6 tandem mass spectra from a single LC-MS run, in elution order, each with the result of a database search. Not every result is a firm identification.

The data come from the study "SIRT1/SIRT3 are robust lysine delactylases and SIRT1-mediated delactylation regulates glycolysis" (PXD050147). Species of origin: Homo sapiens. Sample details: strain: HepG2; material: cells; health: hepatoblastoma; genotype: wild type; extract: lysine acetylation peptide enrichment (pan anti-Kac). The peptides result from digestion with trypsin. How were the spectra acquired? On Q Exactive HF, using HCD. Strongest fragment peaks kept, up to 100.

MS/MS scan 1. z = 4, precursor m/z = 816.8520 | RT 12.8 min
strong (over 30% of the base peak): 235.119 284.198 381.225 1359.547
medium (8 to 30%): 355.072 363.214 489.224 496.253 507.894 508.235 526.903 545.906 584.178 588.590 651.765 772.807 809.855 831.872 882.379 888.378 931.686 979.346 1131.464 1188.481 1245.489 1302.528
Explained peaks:
235.119	int PH
284.198	b2
363.214	y3-H2O
381.225	y3
496.253	y4
507.894	b17+++
526.903	b18+++
545.906	b19+++
588.590	b21+++
651.765	y13++
809.855	b19-NH3++
882.379	b21++
888.378	y7
1131.464	y10
1188.481	y11
1245.489	y12
1302.528	y13
1359.547	y14
Best candidate: LK[Acetyl]TDNAGDQHGGGGGGGGGAGAAGGGGGGENYDDPHK (confidence 85%)
Monoisotopic mass: 3263.3849 Da

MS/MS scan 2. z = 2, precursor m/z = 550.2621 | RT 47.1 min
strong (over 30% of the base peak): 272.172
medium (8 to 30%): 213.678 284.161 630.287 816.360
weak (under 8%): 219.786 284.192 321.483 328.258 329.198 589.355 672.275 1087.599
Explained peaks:
272.172	y2
284.161	b2
630.287	y6
816.360	y7
Best candidate: [Acetyl]-AK[Acetyl]WGEGDPR (confidence 90%)
Monoisotopic mass: 1098.5094 Da

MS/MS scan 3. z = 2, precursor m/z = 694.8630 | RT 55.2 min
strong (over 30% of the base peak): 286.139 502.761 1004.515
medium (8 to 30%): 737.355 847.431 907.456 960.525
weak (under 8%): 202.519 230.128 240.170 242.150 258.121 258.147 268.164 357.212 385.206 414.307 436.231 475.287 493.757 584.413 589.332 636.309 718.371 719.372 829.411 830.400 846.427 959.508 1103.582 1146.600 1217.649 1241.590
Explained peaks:
240.170	int PK[Acetyl]-CO
258.147	a3
268.164	int PK[Acetyl]
286.139	b3
357.212	a4
385.206	b4
436.231	y3
493.757	y8-H2O++
502.761	y8++
636.309	y5
737.355	y6
907.456	y7
1004.515	y8
1103.582	y9
Best candidate: ADVVPK[Acetyl]TAENFR (confidence 99%)
Monoisotopic mass: 1387.7096 Da

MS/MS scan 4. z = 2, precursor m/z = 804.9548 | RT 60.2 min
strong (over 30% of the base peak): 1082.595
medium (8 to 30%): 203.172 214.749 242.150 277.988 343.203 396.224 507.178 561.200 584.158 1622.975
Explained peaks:
242.150	b2
343.203	b3
396.224	b4-H2O
1082.595	y11
Best candidate: AK[Acetyl]TALPAQSAATLPAR (confidence 60%)

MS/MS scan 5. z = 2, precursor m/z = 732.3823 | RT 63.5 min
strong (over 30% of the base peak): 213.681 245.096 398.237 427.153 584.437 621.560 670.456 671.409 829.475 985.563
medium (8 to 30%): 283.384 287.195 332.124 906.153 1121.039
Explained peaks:
245.096	b2
332.124	b3
671.409	y6
829.475	y8
985.563	y10
Best candidate: M[Oxidation]PSFGVSAPGK[Acetyl]SIK (confidence 85%)
Monoisotopic mass: 1462.7490 Da

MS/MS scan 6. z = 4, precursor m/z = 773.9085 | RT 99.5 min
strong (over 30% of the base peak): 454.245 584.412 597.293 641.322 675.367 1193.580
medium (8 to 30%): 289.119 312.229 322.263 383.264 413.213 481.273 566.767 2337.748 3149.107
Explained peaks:
312.229	b3
383.264	b4
413.213	y3
454.245	int PVWA
597.293	y10++
641.322	y5
675.367	b6
1193.580	y10
Best candidate: VVLAYEPVWAIGTGK[Acetyl]TATPQQAQEVHEK (confidence 60%)